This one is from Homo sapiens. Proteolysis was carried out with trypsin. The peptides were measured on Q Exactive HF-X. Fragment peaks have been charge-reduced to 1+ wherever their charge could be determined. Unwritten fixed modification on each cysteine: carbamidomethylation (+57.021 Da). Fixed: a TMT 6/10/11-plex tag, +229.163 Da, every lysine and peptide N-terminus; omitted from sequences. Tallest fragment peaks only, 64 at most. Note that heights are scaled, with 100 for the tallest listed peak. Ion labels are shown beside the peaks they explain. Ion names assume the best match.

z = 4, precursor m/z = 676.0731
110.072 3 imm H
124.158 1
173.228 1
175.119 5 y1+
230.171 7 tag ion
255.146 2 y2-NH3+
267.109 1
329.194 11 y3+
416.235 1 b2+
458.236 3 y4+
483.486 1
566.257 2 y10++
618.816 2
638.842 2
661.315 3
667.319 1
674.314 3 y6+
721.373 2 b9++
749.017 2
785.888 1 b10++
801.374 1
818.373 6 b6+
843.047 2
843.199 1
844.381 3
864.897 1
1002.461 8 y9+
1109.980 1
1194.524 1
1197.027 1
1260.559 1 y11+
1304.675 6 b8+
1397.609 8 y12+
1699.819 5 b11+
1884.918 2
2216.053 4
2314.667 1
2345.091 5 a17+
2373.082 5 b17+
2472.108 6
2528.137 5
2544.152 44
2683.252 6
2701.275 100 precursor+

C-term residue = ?
Arginine, symbol R.

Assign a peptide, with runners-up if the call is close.
GESAEDKEHEEGRDSEEGPR
How sure: high

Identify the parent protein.
Hepatoma-derived growth factor-related protein 2 (HDGFL2, Q7Z4V5), residues 611 to 630.

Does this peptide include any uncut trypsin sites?
2 altogether: after K7 and R13.

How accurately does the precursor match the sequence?
Calc. m/z 676.0730, error +0.1 ppm.

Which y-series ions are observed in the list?
y1, y3, y4, y6, y9, y10, y11 and y12.